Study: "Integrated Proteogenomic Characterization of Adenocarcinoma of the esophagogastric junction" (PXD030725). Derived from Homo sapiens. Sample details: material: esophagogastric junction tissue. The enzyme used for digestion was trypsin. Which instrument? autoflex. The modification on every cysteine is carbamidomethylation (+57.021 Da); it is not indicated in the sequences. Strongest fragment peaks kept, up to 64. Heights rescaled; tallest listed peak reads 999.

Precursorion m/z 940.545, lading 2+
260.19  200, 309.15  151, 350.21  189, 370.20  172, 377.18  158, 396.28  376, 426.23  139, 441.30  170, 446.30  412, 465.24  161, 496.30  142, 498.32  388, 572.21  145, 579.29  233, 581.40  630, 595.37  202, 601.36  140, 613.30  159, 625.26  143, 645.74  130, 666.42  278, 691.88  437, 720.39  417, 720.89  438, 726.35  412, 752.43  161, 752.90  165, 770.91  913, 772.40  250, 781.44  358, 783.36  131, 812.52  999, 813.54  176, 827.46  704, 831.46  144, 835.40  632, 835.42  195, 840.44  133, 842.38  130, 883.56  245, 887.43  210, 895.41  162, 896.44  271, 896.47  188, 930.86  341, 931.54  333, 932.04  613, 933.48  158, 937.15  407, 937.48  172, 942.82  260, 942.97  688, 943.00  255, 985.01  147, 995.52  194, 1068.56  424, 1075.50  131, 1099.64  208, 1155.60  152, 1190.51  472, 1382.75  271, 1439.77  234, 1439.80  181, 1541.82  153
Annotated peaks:
- 260.19: y2 +IK
- 446.30: y4 +SV
- 812.52: y8
- 883.56: y9 +A
- 1099.64: y11 +SE
- 1382.75: y14 +PAD
- 691.88: y14^2
- 1439.77: y15 +G
- 720.39: y15^2
- 770.91: y16^2 +T
- 827.46: y17^2 +L
- 441.30: b4
- 498.32: b5 +G
- 595.37: b6 +P
- 666.42: b7 +A
- 781.44: b8 +D
- 1068.56: b11 +SEA
- 931.54: precursor-18^2
- 932.04: precursor-17^2
- 720.89: y15^2+i
Peptide: ILLTGPADSEAPGLVSVIK, 99%
Intensity explained: 45%
Bonds covered: 11 of 18
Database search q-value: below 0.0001
Source protein: Protein FAM234A (FAM234A, Q9H0X4)
Residues: 495-513
Organism: Homo sapiens
Specificity: one end was not made by the enzyme